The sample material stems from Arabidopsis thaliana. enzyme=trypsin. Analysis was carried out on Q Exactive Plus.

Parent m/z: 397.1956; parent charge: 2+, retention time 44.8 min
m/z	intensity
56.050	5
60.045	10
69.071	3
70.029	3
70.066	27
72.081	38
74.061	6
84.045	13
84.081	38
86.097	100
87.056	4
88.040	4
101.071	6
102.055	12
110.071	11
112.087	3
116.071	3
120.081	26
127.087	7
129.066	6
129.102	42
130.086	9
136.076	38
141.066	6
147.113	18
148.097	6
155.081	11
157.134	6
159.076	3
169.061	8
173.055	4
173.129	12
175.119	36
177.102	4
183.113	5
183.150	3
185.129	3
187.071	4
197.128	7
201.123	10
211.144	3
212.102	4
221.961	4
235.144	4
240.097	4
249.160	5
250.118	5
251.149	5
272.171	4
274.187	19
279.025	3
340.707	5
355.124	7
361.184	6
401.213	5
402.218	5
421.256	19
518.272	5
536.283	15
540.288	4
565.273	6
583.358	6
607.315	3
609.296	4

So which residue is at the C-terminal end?
R, arginine.

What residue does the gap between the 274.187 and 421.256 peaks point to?
Observed difference: 147.069. Matching residue: phenylalanine (F). Residue mass: 147.068.

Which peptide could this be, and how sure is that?
EGADFVR
How sure: 0.99

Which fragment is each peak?
175.119 is y1 | 274.187 is y2 | 421.256 is y3 | 536.283 is y4 | 607.315 is y5 | 187.071 is b2 | 518.272 is y4-H2O | 169.061 is b2-H2O | 240.097 is b3-H2O | 355.124 is b4-H2O | 102.055 is a1 | 159.076 is a2 | 72.081 is immonium V | 84.045 is immonium E-H2O | 88.040 is immonium D | 112.087 is immonium R-NH3 | 120.081 is immonium F

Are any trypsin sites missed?
No missed sites.

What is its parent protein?
UDP-arabinopyranose mutase 2 (RGP2, Q9LFW1), residues 152 to 158; it is shared, with other genes numbering 3.

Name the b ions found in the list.
b2.

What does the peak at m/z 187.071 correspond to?
You are looking at b2 at m/z 187.071, which corresponds to the first 2 residues (EG), charge 1+.